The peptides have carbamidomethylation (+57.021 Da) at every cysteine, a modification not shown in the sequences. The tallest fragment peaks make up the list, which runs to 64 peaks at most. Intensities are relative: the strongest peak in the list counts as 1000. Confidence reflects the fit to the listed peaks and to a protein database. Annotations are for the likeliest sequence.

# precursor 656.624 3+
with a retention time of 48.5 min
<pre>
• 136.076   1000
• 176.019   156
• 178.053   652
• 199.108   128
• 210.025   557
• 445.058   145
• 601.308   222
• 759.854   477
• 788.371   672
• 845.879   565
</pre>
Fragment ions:
601.308  y6+
759.854  y15++
788.371  y16++ +G
845.879  y17++ +D
136.076  Imm-Y
Best match: GGYDGPSQGRGGYDGPSQGR
How sure: 0.60
Observed mass: 1966.850 Da

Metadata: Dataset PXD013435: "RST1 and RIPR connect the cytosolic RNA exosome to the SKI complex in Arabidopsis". The biological material was derived from Arabidopsis thaliana. The sample: strain: Col-0; material: flower buds. Proteolysis: trypsin. The mass spectrometer was Q Exactive.